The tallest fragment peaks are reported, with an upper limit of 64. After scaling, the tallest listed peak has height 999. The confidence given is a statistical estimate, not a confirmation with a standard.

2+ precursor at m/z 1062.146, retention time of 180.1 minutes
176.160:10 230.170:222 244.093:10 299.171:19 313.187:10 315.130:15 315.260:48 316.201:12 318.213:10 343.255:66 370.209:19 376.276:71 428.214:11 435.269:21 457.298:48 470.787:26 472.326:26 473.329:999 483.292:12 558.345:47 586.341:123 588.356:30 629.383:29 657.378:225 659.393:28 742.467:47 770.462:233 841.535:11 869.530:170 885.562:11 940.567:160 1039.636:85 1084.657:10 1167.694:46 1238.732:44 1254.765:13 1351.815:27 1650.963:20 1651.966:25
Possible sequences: {"[+229.1629]-INEAIVAVQAIIADPK[+229.1629]": 0.99}
Modifications: a TMT 6/10/11-plex tag on the N-terminus and a TMT 6/10/11-plex tag on K16
Chemical formula: C91[13C]8H169N21[15N]2O27
Calculated mass: 2122.2767 Da
Share of listed intensity explained: 96%
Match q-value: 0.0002
Protein match: RNA transcription, translation and transport factor protein (RTRAF, Q9Y224)
Taxon: Homo sapiens
Precursor neutral mass: 2122.277 Da
Order not shown by the fragments: none
Interpreted peaks: {"230.170": "intact tag", "244.093": "NE internal", "299.171": "AVQ internal", "313.187": "QAI internal", "315.130": "NEA internal", "315.260": "a1", "343.255": "b1", "370.209": "AVQA internal", "376.276": "y1", "428.214": "NEAI internal", "457.298": "b2", "473.329": "y2", "558.345": "a3", "586.341": "b3", "588.356": "y3", "629.383": "a4", "657.378": "b4", "659.393": "y4", "742.467": "a5", "770.462": "b5", "841.535": "a6", "869.530": "b6", "885.562": "y6", "940.567": "b7", "1039.636": "b8", "1084.657": "y8", "1167.694": "b9", "1238.732": "b10", "1254.765": "y10", "1351.815": "b11", "1650.963": "b14", "1651.966": "b14+i"}

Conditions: The sample analysed here came from Homo sapiens. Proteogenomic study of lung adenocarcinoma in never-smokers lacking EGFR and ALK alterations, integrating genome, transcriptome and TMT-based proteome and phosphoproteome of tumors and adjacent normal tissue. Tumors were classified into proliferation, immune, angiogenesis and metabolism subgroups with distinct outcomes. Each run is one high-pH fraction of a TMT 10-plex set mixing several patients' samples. Peptides were produced with trypsin as the protease. Acquisition: HCD on Q Exactive.